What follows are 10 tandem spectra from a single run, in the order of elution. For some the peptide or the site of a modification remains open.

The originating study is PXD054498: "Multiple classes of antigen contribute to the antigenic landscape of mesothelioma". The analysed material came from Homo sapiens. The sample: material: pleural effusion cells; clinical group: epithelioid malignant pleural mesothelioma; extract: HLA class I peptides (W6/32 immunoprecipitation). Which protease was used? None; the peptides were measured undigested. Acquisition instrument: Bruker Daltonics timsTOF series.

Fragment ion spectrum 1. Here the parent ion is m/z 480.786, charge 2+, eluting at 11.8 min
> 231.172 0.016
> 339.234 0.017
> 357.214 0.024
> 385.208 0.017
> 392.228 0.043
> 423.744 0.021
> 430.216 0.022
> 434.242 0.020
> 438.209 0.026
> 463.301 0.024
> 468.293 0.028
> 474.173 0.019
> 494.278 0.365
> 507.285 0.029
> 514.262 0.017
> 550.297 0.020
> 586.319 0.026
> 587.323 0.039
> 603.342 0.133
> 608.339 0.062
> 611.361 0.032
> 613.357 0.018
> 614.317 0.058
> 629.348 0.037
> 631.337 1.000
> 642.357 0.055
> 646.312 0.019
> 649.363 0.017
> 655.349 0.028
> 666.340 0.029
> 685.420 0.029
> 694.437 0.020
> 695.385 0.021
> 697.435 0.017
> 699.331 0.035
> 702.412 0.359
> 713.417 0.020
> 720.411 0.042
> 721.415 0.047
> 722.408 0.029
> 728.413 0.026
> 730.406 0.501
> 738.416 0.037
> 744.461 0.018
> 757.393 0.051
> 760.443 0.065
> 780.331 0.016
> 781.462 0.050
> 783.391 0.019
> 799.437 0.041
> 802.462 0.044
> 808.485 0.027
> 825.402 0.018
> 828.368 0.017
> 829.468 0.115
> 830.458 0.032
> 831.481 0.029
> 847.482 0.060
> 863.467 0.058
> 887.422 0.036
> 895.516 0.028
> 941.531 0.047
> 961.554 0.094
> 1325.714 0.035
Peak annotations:
231.172,y2 +VL
760.443,y6
357.214,b3 +TVR
494.278,b4 +H
631.337,b5 +H
730.406,b6 +V
829.468,b7 +V
614.317,b5-NH3
603.342,a5
702.412,a6
830.458,b7 M+1
ID: TVRHHVVL
Reliability: 0.90
Other possibilities: nothing close
PTMs: none

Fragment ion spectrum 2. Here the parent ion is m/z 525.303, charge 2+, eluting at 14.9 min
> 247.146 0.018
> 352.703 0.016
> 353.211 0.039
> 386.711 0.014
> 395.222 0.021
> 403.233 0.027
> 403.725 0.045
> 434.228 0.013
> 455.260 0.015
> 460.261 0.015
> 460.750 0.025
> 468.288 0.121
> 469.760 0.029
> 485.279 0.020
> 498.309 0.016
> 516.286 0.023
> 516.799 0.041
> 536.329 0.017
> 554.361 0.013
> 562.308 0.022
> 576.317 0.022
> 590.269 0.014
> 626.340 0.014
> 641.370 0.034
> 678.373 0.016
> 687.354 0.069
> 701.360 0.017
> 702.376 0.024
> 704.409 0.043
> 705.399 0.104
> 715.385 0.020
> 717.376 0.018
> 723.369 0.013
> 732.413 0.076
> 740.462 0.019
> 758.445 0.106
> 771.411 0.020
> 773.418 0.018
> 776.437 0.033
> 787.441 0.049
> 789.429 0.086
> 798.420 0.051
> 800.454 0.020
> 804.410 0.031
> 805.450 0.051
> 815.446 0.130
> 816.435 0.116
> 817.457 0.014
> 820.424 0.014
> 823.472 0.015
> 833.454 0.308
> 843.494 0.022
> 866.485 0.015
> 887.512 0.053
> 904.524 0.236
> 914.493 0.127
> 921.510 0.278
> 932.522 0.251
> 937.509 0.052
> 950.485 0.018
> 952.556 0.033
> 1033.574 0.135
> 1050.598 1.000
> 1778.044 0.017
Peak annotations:
758.445,y7
921.510,y8 +Y
562.308,b4
732.413,b6 +GL
833.454,b7 +T
932.522,b8 +V
715.385,b6-NH3
815.446,b7-H2O
816.435,b7-NH3
704.409,a6
904.524,a8
516.799,precursor-NH3^2+
ID: KYNRGLTVV
Reliability: 0.98
Other possibilities: nothing close
PTMs: none

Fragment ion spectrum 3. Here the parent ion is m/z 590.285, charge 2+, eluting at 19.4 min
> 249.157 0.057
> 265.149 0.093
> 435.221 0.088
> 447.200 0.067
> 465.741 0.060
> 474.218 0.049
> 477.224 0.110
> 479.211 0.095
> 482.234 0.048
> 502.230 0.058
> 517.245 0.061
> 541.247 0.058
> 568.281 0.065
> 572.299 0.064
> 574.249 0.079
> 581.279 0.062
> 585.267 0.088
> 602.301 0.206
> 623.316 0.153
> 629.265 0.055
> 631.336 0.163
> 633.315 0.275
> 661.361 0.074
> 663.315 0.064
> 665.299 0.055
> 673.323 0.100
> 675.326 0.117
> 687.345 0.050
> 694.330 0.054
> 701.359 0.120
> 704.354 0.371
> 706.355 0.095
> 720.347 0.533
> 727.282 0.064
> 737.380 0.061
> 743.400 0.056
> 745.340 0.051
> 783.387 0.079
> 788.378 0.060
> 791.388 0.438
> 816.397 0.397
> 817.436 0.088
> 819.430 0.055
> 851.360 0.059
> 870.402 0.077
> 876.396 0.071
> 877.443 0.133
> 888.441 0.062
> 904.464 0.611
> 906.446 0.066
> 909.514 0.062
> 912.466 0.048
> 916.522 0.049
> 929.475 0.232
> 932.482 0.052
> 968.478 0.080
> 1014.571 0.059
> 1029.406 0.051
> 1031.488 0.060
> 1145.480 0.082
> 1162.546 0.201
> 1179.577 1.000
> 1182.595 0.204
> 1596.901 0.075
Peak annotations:
474.218,y4
602.301,y5 +K
701.359,y6 +V
816.397,y7 +D
929.475,y8 +L
479.211,b4
706.355,b6 +VK
877.443,b8 +GN
585.267,y5-NH3
912.466,y8-NH3
581.279,precursor-H2O^2+
1179.577,precursor
ID: SYLDVKGNHF
Reliability: 0.95
Other possibilities: nothing close
PTMs: none

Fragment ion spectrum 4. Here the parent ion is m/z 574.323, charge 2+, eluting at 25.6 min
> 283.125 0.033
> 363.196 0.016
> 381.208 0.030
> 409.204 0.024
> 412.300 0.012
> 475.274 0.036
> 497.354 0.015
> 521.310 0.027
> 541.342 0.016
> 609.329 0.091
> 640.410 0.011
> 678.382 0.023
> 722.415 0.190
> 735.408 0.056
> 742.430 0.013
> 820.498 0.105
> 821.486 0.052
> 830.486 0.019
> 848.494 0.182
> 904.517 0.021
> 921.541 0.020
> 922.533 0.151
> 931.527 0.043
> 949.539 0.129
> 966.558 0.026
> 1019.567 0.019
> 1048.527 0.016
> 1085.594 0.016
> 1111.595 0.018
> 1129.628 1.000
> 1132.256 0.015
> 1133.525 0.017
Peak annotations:
283.125,y2 +TY
609.329,y5 +RGI
722.415,y6 +I
821.486,y7 +V
922.533,y8 +T
1019.567,y9 +P
966.558,b9
904.517,y8-H2O
409.204,b4-NH3
521.310,b5-H2O
678.382,b6-NH3
735.408,b7-NH3
848.494,b8-NH3
949.539,b9-NH3
475.274,b9-NH3^2+
ID: QPTVIRGITY
Reliability: 0.99
Other possibilities: nothing close
PTMs: none

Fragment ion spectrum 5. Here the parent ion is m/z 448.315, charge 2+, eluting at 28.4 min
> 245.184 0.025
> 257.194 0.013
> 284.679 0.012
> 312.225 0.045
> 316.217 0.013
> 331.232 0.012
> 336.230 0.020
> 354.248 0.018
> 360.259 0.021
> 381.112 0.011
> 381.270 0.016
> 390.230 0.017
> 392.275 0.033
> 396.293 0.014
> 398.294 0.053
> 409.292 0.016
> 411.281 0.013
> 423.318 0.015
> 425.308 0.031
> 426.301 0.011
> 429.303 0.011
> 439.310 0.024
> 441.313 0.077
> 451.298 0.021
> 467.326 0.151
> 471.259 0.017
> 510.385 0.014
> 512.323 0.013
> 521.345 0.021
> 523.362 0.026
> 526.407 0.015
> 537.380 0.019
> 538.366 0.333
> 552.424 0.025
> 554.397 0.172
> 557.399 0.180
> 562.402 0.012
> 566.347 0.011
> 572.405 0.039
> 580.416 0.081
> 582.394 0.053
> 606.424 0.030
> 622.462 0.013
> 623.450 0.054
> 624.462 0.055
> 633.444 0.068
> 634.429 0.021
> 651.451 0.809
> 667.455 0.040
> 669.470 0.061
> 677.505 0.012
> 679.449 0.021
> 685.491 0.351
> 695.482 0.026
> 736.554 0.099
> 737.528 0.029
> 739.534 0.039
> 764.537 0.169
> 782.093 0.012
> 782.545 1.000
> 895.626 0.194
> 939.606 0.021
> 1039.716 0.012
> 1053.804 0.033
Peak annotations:
245.184,y2 +LL
316.217,y3 +A
429.303,y4 +L
557.399,y5 +K
685.491,y6 +K
782.545,y7 +P
467.326,b4
580.416,b5 +L
651.451,b6 +A
764.537,b7 +L
562.402,b5-H2O
633.444,b6-H2O
634.429,b6-NH3
552.424,a5
623.450,a6
439.310,precursor-H2O^2+
895.626,precursor
257.194,internal KK
354.248,internal PKK
426.301,internal KLAL
441.313,internal KKLA
538.366,internal PKKLA
ID: LPKKLALL
Reliability: 0.99
Other possibilities: nothing close
PTMs: none

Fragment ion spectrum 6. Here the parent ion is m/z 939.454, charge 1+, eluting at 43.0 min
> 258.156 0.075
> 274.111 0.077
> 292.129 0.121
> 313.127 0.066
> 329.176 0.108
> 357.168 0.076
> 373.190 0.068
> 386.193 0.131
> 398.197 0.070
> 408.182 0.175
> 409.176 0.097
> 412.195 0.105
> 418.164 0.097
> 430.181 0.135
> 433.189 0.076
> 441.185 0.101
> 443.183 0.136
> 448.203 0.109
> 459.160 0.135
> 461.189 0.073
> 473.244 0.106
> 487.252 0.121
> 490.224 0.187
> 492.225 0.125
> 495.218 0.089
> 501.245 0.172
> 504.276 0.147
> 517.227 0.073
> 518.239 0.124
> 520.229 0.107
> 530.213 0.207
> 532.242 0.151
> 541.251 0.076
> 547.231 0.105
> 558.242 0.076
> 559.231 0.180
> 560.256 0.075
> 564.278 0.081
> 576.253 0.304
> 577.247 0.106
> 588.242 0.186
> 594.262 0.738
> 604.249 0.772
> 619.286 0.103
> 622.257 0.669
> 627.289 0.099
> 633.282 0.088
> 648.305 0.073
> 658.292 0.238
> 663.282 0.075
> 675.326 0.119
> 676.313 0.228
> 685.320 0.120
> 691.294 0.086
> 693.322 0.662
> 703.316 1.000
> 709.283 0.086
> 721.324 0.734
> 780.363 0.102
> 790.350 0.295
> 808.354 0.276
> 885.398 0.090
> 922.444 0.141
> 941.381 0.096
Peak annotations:
504.276,y4
292.129,b3 +GYA
622.257,b6 +GSW
721.324,b7 +V
808.354,b8 +S
418.164,b5-H2O
604.249,b6-H2O
703.316,b7-H2O
790.350,b8-H2O
594.262,a6
693.322,a7
780.363,a8
373.190,internal SWV
ID: GYAGSWVSI
Reliability: 0.95
Other possibilities: nothing close
PTMs: none

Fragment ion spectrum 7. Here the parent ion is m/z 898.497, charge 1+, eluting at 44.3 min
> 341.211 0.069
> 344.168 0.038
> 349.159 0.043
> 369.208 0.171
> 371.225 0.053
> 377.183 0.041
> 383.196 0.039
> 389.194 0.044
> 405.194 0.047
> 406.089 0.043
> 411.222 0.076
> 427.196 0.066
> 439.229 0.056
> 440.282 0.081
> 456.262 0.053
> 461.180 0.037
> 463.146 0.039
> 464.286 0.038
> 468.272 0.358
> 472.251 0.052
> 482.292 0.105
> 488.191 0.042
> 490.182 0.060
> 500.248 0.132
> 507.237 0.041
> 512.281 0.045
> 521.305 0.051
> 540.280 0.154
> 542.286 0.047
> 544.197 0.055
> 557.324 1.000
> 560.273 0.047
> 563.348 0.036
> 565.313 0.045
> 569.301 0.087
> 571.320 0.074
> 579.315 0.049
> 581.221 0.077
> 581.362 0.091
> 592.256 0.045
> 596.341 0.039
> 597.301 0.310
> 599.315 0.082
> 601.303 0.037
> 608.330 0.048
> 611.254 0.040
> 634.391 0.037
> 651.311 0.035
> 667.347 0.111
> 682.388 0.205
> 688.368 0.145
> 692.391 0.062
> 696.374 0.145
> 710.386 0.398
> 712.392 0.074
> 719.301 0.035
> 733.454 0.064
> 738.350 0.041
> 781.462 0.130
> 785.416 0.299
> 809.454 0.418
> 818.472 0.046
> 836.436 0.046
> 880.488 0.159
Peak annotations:
557.324,y6
688.368,y7 +M
785.416,y8 +P
439.229,b4
540.280,b5 +T
597.301,b6 +G
710.386,b7 +L
809.454,b8 +V
341.211,y4-H2O
512.281,a5
569.301,a6
682.388,a7
781.462,a8
880.488,precursor-H2O
369.208,internal PTGL
371.225,internal TGLV
427.196,internal PMPT
468.272,internal PTGLV
ID: LPMPTGLVA
Reliability: 0.98
Other possibilities: nothing close
PTMs: none

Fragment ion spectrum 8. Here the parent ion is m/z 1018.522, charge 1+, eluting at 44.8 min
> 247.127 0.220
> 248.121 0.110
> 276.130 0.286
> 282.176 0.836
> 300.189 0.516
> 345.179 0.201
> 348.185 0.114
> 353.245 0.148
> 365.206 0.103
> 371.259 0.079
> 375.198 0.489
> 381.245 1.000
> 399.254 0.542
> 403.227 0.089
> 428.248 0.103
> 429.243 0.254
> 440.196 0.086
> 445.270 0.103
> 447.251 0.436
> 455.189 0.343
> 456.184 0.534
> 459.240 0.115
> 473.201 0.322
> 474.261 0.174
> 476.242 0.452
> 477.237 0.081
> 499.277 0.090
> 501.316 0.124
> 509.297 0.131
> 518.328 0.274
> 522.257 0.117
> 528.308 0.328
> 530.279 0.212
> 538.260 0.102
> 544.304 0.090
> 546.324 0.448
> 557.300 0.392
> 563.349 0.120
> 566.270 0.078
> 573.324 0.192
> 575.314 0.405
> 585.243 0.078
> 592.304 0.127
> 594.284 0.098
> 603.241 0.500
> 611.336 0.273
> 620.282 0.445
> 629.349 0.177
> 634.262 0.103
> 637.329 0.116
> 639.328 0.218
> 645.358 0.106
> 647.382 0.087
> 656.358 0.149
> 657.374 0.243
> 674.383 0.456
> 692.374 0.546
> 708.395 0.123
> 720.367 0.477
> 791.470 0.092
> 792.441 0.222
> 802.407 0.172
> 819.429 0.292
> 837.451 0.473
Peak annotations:
473.201,y3 +QYY
300.189,b3 +VVT
399.254,b4 +V
546.324,b5 +F
674.383,b6 +Q
837.451,b7 +Y
455.189,y3-H2O
603.241,y4-NH3
381.245,b4-H2O
528.308,b5-H2O
819.429,b7-H2O
371.259,a4
518.328,a5
348.185,internal TVF
375.198,internal VFQ
447.251,internal VTVF
476.242,internal TVFQ
538.260,internal VFQY
477.237,internal TVFQ M+1
ID: VVTVFQYY
Reliability: 0.95
Other possibilities: nothing close
PTMs: none

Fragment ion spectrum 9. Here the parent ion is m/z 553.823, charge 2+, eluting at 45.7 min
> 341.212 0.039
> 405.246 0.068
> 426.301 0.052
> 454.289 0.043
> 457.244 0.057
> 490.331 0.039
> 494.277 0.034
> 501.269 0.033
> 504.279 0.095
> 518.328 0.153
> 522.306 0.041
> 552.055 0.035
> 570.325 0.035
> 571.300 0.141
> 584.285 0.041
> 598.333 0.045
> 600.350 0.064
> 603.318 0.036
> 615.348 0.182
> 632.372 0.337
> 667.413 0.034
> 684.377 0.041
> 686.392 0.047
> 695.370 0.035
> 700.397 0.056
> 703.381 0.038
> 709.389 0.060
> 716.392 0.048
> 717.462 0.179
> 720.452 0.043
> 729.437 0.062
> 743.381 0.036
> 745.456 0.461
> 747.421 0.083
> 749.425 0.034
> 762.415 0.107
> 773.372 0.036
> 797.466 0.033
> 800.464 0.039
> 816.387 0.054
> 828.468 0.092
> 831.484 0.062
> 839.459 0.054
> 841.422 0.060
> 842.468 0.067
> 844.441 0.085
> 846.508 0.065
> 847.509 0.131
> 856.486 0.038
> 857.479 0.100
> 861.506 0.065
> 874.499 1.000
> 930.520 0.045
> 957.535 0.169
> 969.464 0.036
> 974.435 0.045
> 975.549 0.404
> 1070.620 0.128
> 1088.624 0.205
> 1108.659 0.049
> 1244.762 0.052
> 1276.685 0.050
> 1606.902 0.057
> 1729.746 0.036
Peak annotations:
405.246,b3 +KYL
518.328,b4 +I
632.372,b5 +N
745.456,b6 +L
874.499,b7 +E
975.549,b8 +T
571.300,y5-H2O
797.466,y7-H2O
615.348,b5-NH3
856.486,b7-H2O
857.479,b7-NH3
957.535,b8-H2O
490.331,a4
717.462,a6
846.508,a7
341.212,internal LIN
504.279,internal YLIN
ID: KYLINLETL
Reliability: 0.95
Other possibilities: nothing close
PTMs: none

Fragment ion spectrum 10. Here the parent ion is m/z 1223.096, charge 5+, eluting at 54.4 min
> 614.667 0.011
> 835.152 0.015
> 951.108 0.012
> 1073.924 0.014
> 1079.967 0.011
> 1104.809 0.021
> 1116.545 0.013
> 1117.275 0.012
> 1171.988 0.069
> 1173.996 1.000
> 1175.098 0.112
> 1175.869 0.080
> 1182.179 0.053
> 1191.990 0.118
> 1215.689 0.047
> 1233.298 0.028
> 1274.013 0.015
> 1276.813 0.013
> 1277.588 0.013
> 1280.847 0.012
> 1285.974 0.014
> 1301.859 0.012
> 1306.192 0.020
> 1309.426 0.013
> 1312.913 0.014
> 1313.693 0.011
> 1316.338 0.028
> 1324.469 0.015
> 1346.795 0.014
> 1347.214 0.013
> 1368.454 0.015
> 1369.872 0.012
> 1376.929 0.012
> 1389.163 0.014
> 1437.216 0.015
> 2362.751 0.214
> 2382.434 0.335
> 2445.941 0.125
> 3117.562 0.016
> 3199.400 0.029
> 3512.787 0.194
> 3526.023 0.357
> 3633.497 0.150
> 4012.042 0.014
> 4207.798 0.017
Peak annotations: none made
ID: unassigned